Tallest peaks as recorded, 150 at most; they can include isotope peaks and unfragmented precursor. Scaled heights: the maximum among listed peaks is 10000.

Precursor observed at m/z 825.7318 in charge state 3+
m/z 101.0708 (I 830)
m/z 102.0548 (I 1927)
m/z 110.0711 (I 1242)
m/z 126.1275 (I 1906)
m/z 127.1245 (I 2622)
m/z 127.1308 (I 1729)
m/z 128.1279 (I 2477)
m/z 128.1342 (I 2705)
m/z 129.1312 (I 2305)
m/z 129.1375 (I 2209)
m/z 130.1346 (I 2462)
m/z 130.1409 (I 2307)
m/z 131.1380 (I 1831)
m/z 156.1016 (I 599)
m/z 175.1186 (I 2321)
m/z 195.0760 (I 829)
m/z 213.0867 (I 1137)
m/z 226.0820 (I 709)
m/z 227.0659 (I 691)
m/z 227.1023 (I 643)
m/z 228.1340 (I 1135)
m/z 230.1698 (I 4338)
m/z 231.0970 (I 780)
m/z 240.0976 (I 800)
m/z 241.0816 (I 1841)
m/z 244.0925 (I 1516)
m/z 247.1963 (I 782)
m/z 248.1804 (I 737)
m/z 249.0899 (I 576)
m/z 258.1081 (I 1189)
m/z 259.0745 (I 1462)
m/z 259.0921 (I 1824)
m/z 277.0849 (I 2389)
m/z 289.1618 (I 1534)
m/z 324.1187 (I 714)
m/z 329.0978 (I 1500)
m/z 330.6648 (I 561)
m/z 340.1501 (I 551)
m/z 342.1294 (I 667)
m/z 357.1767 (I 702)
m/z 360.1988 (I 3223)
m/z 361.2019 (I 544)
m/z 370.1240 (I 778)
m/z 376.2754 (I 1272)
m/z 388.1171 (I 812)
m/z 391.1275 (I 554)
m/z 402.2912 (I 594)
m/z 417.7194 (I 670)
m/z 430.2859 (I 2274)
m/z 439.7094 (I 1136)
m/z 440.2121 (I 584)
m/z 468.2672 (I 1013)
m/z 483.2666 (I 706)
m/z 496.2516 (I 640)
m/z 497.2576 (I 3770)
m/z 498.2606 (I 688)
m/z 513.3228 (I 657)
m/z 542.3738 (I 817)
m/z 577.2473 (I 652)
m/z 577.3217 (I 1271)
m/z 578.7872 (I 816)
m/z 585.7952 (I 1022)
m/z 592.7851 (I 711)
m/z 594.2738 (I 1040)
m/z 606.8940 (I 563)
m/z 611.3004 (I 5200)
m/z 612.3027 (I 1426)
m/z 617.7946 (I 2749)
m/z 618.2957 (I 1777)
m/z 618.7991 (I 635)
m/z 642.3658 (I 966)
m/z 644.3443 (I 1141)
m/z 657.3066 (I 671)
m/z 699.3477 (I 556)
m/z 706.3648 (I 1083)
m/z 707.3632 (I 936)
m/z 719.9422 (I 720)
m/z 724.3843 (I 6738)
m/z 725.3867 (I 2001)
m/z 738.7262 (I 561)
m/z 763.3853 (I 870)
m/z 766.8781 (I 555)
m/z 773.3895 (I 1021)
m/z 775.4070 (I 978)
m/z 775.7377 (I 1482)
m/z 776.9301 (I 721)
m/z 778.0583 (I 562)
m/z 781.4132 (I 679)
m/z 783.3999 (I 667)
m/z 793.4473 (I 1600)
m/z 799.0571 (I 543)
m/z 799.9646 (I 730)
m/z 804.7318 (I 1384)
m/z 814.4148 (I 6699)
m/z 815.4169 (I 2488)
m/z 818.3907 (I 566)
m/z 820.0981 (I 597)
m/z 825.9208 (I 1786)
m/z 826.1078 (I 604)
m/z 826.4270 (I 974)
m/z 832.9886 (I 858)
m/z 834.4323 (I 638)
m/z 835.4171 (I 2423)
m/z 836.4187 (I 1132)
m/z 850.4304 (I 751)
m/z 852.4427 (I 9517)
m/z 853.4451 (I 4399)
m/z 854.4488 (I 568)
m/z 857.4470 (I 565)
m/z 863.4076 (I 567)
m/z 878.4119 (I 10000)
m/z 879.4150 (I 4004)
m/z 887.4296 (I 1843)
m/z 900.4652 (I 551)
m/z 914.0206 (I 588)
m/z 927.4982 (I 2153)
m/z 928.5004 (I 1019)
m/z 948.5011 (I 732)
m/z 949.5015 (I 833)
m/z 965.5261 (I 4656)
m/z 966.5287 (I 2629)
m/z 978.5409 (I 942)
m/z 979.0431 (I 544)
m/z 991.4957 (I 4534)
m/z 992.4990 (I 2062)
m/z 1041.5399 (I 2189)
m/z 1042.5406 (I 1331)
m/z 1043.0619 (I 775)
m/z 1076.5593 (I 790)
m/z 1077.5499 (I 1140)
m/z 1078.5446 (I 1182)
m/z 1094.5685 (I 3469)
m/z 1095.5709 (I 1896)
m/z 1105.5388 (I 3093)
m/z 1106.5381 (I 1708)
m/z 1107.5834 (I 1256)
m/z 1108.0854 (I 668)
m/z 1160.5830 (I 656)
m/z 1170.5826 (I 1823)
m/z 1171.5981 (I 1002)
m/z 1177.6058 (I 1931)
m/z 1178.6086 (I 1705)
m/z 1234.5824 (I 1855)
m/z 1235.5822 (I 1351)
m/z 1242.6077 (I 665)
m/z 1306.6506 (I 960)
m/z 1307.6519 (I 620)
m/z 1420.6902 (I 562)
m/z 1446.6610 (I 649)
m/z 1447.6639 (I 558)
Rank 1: [TMT6plex]-K[Lactyl]M[Oxidation]EGDLNEMEIQLNHSNR (likely)
Measured neutral mass: 2474.174 Da
Ion assignments:
- b5, 878.4119
- b5-CH4SO, 814.4148
- b6, 991.4957
- intact tag, 230.1698
- b5 M+1, 879.4150
- b7, 1105.5388
- b8²⁺, 617.7946
- reporter, 128.1342
- reporter, 127.1245
- b5-CH4SO M+1, 815.4169
- reporter, 128.1279
- reporter, 130.1346
- y1, 175.1186
- reporter, 130.1409
- reporter, 129.1312
- b1, 430.2859
- reporter, 129.1375
- b7-CH4SO, 1041.5399
- b6-CH4SO, 927.4982
- b6 M+1, 992.4990
- imm(E), 102.0548
- reporter, 126.1275
- b8, 1234.5824
- reporter, 131.1380
- b8-CH4SO, 1170.5826
- b8²⁺ M+1, 618.2957
- reporter, 127.1308
- b7 M+1, 1106.5381
- y2, 289.1618
- b8 M+1, 1235.5822
- b7-CH4SO M+1, 1042.5406
- b2, 577.3217
- imm(H), 110.0711
- a7 M+1, 1078.5446
- a7, 1077.5499
- b5²⁺, 439.7094
- b3, 706.3648
- b6-CH4SO M+1, 928.5004
- b3-CH4SO, 642.3658
- b3 M+1, 707.3632
- b4, 763.3853
- imm(Q), 101.0708
- y7-H2O, 850.4304
- internal LNE, 357.1767
- b2-CH4SO, 513.3228
- b6²⁺, 496.2516
- b8²⁺ M+2, 618.7991
- a1, 402.2912
- b5²⁺ M+1, 440.2121

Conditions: Species: Mus musculus. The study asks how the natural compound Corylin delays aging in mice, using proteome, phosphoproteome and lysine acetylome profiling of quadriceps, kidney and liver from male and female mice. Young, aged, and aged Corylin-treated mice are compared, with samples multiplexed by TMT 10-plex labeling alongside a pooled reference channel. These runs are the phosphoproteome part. Sample conditions: strain: C57BL/6J; material: quadriceps muscle; extract: TiO2 phosphopeptide enrichment (acetyl-lysine flow-through); sex: female; mixed groups: young, aged, aged + Corylin, pooled reference. Cleavage enzyme: trypsin. Recorded on Orbitrap Fusion Lumos.